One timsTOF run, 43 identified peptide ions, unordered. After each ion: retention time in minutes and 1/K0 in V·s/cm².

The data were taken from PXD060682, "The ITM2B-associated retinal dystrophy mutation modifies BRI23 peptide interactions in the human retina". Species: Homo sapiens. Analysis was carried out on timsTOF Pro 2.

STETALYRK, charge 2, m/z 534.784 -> 1/K0 0.870, RT 8.2 min
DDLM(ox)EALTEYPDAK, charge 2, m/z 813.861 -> 1/K0 1.056, RT 36.9 min
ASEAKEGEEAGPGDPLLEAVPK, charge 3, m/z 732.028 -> 1/K0 1.013, RT 28.5 min
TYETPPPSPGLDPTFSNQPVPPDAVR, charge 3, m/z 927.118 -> 1/K0 1.074, RT 32.0 min
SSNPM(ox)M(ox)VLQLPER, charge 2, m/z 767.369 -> 1/K0 1.020, RT 25.6 min
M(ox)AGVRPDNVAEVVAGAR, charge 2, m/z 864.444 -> 1/K0 1.091, RT 24.4 min
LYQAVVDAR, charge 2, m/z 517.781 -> 1/K0 0.864, RT 15.7 min
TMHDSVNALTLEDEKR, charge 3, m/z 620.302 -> 1/K0 0.909, RT 17.6 min
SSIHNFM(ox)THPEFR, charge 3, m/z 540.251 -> 1/K0 0.854, RT 15.3 min
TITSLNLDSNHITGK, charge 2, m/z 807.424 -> 1/K0 1.071, RT 22.6 min
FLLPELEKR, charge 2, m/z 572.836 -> 1/K0 0.937, RT 30.9 min
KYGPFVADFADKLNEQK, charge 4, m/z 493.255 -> 1/K0 0.786, RT 31.0 min
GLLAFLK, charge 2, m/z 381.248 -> 1/K0 0.753, RT 37.8 min
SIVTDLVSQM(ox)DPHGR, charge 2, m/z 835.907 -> 1/K0 1.093, RT 38.5 min
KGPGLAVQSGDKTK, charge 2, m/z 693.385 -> 1/K0 0.952, RT 6.7 min
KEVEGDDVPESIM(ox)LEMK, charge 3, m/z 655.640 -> 1/K0 0.937, RT 33.1 min
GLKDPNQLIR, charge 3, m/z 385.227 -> 1/K0 0.762, RT 16.2 min
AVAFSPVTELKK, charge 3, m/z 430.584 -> 1/K0 0.766, RT 23.2 min
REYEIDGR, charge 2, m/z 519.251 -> 1/K0 0.823, RT 9.2 min
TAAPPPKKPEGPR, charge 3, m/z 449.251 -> 1/K0 0.768, RT 5.6 min
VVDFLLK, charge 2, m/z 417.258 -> 1/K0 0.781, RT 31.9 min
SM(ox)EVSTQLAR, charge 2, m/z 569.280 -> 1/K0 0.883, RT 11.3 min
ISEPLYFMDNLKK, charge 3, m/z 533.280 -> 1/K0 0.850, RT 34.2 min
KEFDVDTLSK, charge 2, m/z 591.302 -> 1/K0 0.884, RT 17.0 min
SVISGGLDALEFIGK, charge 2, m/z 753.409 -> 1/K0 1.038, RT 41.8 min
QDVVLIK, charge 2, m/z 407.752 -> 1/K0 0.759, RT 18.5 min
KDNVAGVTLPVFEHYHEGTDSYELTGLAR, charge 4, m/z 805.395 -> 1/K0 1.005, RT 34.5 min
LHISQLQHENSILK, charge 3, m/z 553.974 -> 1/K0 0.855, RT 20.6 min
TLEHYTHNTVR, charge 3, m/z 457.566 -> 1/K0 0.791, RT 7.6 min
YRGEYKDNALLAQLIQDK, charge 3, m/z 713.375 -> 1/K0 0.912, RT 33.6 min
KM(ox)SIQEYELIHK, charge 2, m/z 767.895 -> 1/K0 1.036, RT 17.4 min
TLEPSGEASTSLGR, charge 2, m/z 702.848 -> 1/K0 0.985, RT 14.6 min
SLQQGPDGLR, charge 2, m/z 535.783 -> 1/K0 0.858, RT 12.8 min
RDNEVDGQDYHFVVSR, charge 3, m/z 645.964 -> 1/K0 0.935, RT 19.1 min
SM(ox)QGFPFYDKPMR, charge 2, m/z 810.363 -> 1/K0 1.059, RT 26.3 min
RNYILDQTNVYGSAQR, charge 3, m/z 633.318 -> 1/K0 0.889, RT 21.6 min
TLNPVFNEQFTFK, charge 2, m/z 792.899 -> 1/K0 1.058, RT 36.0 min
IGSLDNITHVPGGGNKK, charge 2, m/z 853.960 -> 1/K0 1.109, RT 17.0 min
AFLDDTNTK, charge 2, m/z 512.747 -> 1/K0 0.839, RT 14.2 min
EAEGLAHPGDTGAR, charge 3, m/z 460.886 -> 1/K0 0.792, RT 8.1 min
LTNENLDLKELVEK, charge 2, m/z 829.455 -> 1/K0 1.109, RT 30.6 min
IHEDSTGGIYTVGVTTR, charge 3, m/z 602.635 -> 1/K0 0.931, RT 19.5 min
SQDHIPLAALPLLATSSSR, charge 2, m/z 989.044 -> 1/K0 1.202, RT 39.2 min